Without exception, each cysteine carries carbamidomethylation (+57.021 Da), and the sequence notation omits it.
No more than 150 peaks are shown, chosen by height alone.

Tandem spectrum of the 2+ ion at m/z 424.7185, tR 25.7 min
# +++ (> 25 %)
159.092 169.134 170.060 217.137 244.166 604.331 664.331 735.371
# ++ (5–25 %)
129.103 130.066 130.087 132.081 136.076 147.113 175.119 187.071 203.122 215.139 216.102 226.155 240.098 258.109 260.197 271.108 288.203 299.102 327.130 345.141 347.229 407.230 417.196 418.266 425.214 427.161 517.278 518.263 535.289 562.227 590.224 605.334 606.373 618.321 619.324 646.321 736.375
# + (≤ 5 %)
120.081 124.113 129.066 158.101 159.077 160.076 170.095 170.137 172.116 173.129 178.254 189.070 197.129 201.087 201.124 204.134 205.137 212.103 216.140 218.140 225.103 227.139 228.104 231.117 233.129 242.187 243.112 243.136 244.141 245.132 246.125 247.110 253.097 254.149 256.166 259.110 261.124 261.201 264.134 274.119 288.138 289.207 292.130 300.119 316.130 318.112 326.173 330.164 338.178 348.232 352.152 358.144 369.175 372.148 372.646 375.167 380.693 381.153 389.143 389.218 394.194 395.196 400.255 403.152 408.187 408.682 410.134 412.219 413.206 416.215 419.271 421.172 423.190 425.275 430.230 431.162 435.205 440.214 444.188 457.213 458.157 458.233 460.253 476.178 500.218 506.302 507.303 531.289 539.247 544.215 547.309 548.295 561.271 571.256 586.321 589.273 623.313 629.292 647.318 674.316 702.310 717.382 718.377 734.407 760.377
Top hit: MVSAGDLR [probable, 90%]
Monoisotopic mass: 847.4222 Da; Intensity explained: 8%; Order taken from the database: M1-V2, G5-D6
Fragment assignments:
175.119	y1
288.203	y2
460.253	y4
531.289	y5
618.321	y6
231.117	b2
674.316	b7
203.122	a2
646.321	a7
289.207	y2 M+1
619.324	y6 M+1
647.318	a7 M+1
Probable co-eluting peptide: IMGEASLK (2+), giving y1 147.113, b2 245.132, y2 260.197, y3 347.229, y4 418.266, y5 547.309, y6 604.331, y7 735.371

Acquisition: The analysed material came from Moorella thermoacetica ATCC 39073. The sample: strain: ATCC 39073. Peptides were generated by digestion with trypsin. Recorded with HCD fragmentation (instrument: Orbitrap Fusion Lumos).